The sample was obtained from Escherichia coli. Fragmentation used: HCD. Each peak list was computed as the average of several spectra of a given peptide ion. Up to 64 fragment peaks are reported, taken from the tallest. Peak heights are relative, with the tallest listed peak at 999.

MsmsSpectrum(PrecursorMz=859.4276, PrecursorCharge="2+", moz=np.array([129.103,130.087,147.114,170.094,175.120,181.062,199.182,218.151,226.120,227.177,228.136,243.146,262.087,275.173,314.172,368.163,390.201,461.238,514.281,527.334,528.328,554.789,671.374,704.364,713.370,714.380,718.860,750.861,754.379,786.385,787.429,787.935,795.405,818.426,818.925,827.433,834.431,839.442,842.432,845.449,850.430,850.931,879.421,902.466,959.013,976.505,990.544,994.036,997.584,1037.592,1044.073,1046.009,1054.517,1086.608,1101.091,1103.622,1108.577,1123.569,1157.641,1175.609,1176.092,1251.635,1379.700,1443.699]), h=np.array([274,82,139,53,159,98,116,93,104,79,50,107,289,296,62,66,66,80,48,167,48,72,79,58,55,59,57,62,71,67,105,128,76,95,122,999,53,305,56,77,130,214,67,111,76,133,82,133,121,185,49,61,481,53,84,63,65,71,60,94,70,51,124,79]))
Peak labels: 147.11 [y(1) +K], 218.15 [y(2) +A], 275.17 [y(3) +G], 390.20 [y(4) +D], 461.24 [y(5) +A], 671.37 [y(7) +PL], 834.43 [y(8) +Y], 990.54 [y(9) +R], 1103.62 [y(10) +I], 1443.70 [b(12)], 750.86 [b(13)^2 +G], 786.39 [b(14)^2 +A], 129.10 [y(1)-H2O], 130.09 [y(1)-NH3], 1086.61 [y(10)-NH3], 1379.70 [b(12)-CH4SO], 827.43 [precursor-CH4SO^2], 850.43 [precursor-H2O^2], 850.93 [precursor-NH3^2]
First choice: GSM[Oxidation]WHIRYPLADGAK
Probability correct: 98%
Alternatives: none in contention
Monoisotopic mass: 1716.8406 Da
Intensity explained: 39%
From protein: Valine--tRNA ligase (valS, P07118)
Taxon: Escherichia coli